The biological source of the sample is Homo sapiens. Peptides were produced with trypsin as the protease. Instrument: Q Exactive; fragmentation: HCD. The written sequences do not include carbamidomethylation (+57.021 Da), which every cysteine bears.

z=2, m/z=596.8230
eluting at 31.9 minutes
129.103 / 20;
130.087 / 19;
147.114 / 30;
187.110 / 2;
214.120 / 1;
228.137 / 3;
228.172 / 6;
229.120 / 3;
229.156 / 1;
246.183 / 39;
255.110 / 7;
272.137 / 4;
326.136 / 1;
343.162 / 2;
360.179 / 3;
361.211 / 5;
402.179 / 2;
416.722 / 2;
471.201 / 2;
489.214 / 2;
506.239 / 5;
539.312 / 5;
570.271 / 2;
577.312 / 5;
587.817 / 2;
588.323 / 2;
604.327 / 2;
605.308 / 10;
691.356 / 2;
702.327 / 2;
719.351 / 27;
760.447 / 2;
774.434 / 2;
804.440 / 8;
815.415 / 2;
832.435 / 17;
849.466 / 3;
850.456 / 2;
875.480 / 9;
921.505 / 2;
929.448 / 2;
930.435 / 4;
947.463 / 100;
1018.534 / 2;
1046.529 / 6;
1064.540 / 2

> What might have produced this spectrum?
DRFSVNLDVK
Conf.: 99%
Runners-up: none

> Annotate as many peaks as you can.
129.10 [y1-H2O], 130.09 [y1-NH3], 147.11 [y1], 187.11 [SV internal], 214.12 [VN internal], 228.14 [NL internal], 228.17 [y2-H2O], 229.12 [LD internal], 229.16 [y2-NH3], 246.18 [y2], 255.11 [b2-NH3], 272.14 [b2], 343.16 [NLD internal], 360.18 [b6 2+], 361.21 [y3], 402.18 [b3-NH3], 416.72 [b7 2+], 489.21 [b4-NH3], 506.24 [b4], 539.31 [y9 2+], 577.31 [a5], 587.82 [p-H2O 2+], 588.32 [p-H2O 2+ iso1], 605.31 [b5], 691.36 [a6], 702.33 [b6-NH3], 719.35 [b6], 774.43 [y7], 804.44 [a7], 815.42 [b7-NH3], 832.44 [b7], 921.51 [y8], 929.45 [b8-H2O], 930.44 [b8-NH3], 947.46 [b8], 1018.53 [a9], 1046.53 [b9]